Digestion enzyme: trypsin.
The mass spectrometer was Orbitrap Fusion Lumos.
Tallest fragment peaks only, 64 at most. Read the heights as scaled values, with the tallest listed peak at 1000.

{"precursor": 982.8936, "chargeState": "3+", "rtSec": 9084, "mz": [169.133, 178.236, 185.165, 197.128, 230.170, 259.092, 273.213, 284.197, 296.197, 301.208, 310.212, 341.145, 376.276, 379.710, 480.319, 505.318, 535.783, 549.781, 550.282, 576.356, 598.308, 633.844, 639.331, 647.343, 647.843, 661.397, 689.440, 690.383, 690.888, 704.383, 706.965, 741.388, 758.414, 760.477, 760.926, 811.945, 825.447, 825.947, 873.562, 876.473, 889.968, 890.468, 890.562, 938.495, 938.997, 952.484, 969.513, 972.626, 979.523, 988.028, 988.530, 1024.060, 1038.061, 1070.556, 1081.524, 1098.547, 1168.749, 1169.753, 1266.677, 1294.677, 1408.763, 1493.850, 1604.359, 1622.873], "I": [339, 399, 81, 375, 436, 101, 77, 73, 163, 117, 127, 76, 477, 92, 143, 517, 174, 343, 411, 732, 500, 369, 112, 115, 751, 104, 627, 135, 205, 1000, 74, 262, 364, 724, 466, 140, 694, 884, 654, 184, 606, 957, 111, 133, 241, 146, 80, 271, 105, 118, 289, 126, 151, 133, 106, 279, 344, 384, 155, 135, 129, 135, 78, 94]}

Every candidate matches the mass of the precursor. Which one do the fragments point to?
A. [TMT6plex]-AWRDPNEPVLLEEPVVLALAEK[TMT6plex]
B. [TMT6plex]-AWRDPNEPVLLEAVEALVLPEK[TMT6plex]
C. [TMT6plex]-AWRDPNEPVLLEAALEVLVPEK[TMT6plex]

[TMT6plex]-AWRDPNEPVLLEEPVVLALAEK[TMT6plex] (A).

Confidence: almost certain
What each peak is: [(169.133, "internal-PV-CO"), (197.128, "internal-PV"), (230.170, "intact tag"), (259.092, "internal-EE"), (273.213, "a1"), (284.197, "internal-VLA"), (296.197, "internal-PVV"), (301.208, "b1"), (310.212, "internal-PVL"), (341.145, "internal-PNE"), (376.276, "y1"), (379.710, "b4++"), (480.319, "internal-PVVLA"), (505.318, "y2"), (549.781, "b7++"), (550.282, "b7++ isotope"), (576.356, "y3"), (598.308, "b8++"), (639.331, "b9-NH3++"), (647.843, "b9++"), (689.440, "y4"), (704.383, "b10++"), (741.388, "b4-NH3"), (758.414, "b4"), (760.477, "y5"), (760.926, "b11++"), (825.447, "b12++"), (825.947, "b12++ isotope"), (873.562, "y6"), (889.968, "b13++"), (890.468, "b13++ isotope"), (938.495, "b14++"), (938.997, "b14++ isotope"), (952.484, "b6-NH3"), (969.513, "b6"), (972.626, "y7"), (979.523, "b15-NH3++"), (988.028, "b15++"), (1070.556, "a7"), (1081.524, "b7-NH3"), (1098.547, "b7"), (1168.749, "y9"), (1169.753, "y9 isotope"), (1266.677, "a9"), (1294.677, "b9")]